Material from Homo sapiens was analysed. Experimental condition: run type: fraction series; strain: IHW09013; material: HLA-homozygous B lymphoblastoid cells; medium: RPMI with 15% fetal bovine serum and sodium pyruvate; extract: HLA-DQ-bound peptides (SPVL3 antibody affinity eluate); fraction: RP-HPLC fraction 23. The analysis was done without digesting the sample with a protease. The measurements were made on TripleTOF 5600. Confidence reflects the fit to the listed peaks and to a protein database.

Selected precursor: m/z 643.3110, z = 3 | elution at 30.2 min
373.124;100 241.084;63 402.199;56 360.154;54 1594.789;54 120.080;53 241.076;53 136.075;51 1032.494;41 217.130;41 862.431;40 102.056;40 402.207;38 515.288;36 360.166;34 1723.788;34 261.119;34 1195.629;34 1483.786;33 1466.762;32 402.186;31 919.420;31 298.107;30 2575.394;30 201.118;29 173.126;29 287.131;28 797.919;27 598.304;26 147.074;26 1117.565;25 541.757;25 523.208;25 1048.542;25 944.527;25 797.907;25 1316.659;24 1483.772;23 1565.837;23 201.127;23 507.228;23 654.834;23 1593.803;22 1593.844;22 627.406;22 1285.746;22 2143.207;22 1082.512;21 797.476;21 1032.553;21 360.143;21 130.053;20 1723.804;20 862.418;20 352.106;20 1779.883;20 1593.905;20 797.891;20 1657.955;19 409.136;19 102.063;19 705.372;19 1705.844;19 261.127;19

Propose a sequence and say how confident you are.
YPFDFQGARIITGQEEG
Assignment confidence: 0.99

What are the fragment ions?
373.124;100[none] 241.084;63[none] 402.199;56[none] 360.154;54[none] 1594.789;54[b14] 120.080;53[imm. F] 241.076;53[none] 136.075;51[imm. Y] 1032.494;41[none] 217.130;41[none] 862.431;40[b15^2] 102.056;40[imm. E] 402.207;38[none] 515.288;36[none] 360.166;34[none] 1723.788;34[none] 261.119;34[none] 1195.629;34[none] 1483.786;33[none] 1466.762;32[b13] 402.186;31[none] 919.420;31[none] 298.107;30[none] 2575.394;30[none] 201.118;29[none] 173.126;29[none] 287.131;28[none] 797.919;27[none] 598.304;26[b10^2] 147.074;26[none] 1117.565;25[none] 541.757;25[b9^2] 523.208;25[none] 1048.542;25[none] 944.527;25[none] 797.907;25[b14^2] 1316.659;24[none] 1483.772;23[none] 1565.837;23[none] 201.127;23[none] 507.228;23[int PFDF] 654.834;23[b11^2] 1593.803;22[none] 1593.844;22[none] 627.406;22[none] 1285.746;22[none] 2143.207;22[none] 1082.512;21[b9] 797.476;21[none] 1032.553;21[none] 360.143;21[none] 130.053;20[none] 1723.804;20[none] 862.418;20[none] 352.106;20[none] 1779.883;20[none] 1593.905;20[none] 797.891;20[none] 1657.955;19[none] 409.136;19[none] 102.063;19[none] 705.372;19[b12^2] 1705.844;19[b15-H2O] 261.127;19[b2]

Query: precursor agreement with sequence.
The theoretical value, m/z 643.3110, yields a relative error of 0.0 ppm.

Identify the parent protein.
Ectonucleoside triphosphate diphosphohydrolase 1 (ENTPD1, P49961), residues 159 to 175.

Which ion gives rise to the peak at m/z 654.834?
You are looking at b11^2 at m/z 654.834, which corresponds to the first 11 residues (YPFDFQGARII), charge 2+.

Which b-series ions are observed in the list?
b2, b9, b10, b11, b12, b13, b14 and b15.